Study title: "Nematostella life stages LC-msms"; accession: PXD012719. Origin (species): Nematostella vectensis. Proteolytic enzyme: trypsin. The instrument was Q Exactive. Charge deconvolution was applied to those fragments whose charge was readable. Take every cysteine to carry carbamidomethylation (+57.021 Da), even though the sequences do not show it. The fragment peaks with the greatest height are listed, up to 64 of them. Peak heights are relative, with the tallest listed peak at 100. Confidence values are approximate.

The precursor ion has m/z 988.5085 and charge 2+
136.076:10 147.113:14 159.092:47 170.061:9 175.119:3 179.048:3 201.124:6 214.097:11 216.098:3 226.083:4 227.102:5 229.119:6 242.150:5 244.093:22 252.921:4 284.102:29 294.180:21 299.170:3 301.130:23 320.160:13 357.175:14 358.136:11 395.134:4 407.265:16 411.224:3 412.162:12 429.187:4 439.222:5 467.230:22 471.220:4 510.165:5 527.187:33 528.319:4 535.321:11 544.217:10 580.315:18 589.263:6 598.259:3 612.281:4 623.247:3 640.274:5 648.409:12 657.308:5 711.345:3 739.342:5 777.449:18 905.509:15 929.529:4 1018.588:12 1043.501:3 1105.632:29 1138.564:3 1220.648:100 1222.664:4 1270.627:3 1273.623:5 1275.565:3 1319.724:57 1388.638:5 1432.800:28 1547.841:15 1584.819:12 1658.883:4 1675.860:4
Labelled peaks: [(147.113, "y1"), (294.180, "y2"), (407.265, "y3"), (535.321, "y4"), (648.409, "y5"), (777.449, "y6"), (905.509, "y7"), (1018.588, "y8"), (1105.632, "y9"), (1220.648, "y10"), (1319.724, "y11"), (1432.800, "y12"), (1547.841, "y13"), (1675.860, "y14"), (301.130, "b2"), (429.187, "b3"), (544.217, "b4"), (657.308, "b5"), (1658.883, "y14-NH3"), (284.102, "b2-NH3"), (412.162, "b3-NH3"), (527.187, "b4-NH3"), (640.274, "b5-NH3"), (739.342, "b6-NH3"), (201.124, "int(SL)"), (216.098, "int(QD-CO)"), (229.119, "int(DL)"), (242.150, "int(LQ)"), (244.093, "int(QD)"), (357.175, "int(QDL)"), (358.136, "int(NQD)"), (471.220, "int(NQDL)"), (159.092, "immonium W")]
Proposed sequence: WNQDLVDSLQELQLFK [high, 99%]
Chemical formula: C90H138N22O28 | Precursor mass error: -1.3 ppm | Intensity explained: 76% | Protein match: Structural maintenance of chromosomes protein (NEMVEDRAFT_v1g237840, A7RFF3) | Residues: 197-212 | Species: Nematostella vectensis